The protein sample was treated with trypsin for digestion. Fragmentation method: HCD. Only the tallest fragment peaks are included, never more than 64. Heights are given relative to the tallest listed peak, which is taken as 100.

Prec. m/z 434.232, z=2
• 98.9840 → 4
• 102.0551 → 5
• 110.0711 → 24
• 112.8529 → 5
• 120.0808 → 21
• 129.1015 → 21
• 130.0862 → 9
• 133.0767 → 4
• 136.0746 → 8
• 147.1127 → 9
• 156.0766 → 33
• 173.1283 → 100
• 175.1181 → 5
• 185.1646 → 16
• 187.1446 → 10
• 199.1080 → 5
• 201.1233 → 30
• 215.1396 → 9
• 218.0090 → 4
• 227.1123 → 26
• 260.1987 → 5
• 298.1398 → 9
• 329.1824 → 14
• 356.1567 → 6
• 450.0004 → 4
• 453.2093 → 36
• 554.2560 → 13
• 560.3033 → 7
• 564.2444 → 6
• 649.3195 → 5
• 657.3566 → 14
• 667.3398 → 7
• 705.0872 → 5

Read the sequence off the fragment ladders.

The neutral mass is 866.449 Da for the 2+ precursor at m/z 434.232.

The y ions, taken from the C-terminus, build up from water plus a proton (19.018):
y1 156.0766: +137.0588 = H
y2 227.1123: +71.0357 = A
y3 356.1567: +129.0444 = E
y4 453.2093: +97.0526 = P
y5 554.2560: +101.0467 = T
y6 667.3398: +113.0838 = L/I
MH+ minus the last y ion: 200.12 = maybe L/I + S, or T + V; order not shown

Sequence with mass gaps: <gap 200.12>LTPEAH. L = Leu or Ile.

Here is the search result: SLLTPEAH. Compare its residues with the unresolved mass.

The gap of 200.12 is SL, calculated 200.116.
Peptide mass: 866.450 Da (calculated).

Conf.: near certain
Fragment matches:
102.06 Imm-E
110.07 Imm-H
156.08 y1
173.13 a2
187.14 internal-LT-CO
199.11 internal-TP
201.12 b2
215.14 internal-LT
227.11 y2
298.14 internal-PEA
356.16 y3
453.21 y4
554.26 y5
667.34 y6